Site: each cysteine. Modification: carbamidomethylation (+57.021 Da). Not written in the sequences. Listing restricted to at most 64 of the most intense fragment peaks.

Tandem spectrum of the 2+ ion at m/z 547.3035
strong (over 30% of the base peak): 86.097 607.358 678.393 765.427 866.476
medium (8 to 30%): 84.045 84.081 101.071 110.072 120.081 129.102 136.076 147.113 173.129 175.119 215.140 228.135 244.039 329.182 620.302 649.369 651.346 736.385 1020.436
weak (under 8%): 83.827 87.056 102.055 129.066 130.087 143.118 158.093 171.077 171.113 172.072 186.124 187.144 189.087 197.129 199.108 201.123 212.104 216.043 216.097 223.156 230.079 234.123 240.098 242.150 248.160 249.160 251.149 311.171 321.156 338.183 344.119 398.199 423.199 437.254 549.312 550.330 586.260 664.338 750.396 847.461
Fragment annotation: 86.097 (immonium L/I) | 87.056 (a2) | 101.071 (AG-CO internal) | 129.066 (AG internal) | 136.076 (immonium Y) | 143.118 (GL-CO internal) | 158.093 (y1-NH3) | 171.077 (TS-H2O internal) | 171.113 (GL internal) | 175.119 (y1) | 187.144 (LT-CO internal) | 189.087 (TS internal) | 197.129 (LT-H2O internal) | 215.140 (LT internal) | 216.097 (SAG internal) | 228.135 (b3) | 242.150 (AGL internal) | 311.171 (b4-H2O) | 321.156 (y2-NH3) | 329.182 (b4) | 338.183 (y2) | 437.254 (y3) | 550.330 (y4) | 607.358 (y5) | 678.393 (y6) | 765.427 (y7) | 866.476 (y8)
Suggested sequence: GGLTSAGLVYR, 0.99
Formula: C48H80N14O15
Explained intensity: 57%
Backbone bonds with an ion: 8 of 10
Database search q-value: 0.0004
Precursor neutral mass: 1092.592 Da

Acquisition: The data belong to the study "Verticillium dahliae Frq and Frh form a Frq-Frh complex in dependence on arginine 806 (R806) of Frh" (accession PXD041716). The sample comes from Verticillium dahliae JR2. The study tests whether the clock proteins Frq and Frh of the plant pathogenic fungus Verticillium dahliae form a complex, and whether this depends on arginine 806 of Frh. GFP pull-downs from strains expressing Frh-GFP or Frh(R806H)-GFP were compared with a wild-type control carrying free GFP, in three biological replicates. The sample: strain: JR2; material: mycelium; medium: simulated xylem medium; time: 2 days; extract: GFP pull-down eluate. Digested with trypsin. Tandem mass spectra were obtained on Q Exactive HF. Fragment m/z values are singly charged equivalents where a charge could be assigned, and as recorded otherwise.